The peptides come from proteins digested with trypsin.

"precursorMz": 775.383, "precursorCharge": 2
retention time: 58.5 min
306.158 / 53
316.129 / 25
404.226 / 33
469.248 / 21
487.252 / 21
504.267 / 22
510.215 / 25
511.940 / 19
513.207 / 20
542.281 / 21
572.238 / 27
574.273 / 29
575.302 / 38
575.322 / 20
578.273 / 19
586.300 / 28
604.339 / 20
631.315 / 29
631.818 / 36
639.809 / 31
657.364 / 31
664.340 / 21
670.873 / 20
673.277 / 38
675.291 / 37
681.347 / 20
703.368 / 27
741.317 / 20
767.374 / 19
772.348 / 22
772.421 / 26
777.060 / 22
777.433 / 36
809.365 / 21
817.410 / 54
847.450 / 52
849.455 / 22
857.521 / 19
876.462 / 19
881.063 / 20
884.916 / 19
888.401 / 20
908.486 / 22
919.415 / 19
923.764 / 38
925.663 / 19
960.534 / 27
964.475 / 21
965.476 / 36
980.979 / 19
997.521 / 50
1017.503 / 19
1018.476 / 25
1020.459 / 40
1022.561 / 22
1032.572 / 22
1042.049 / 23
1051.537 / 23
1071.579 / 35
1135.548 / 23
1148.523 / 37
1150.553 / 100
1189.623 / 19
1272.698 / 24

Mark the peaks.
504.267 is y4 | 575.302 is y5 | 703.368 is y6 | 817.410 is y7 | 964.475 is y8 | 1150.553 is y9 | 639.809 is y10^2 | 586.300 is b5

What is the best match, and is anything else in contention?
ASLQWFNQALEDK
Reliability: 99%
Could also be: n/a

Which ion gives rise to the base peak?
For m/z 1150.553, the assignment is y9: the last 9 residues (WFNQALEDK), charge 1+.

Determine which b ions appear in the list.
b5.

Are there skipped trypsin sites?
No missed cleavages.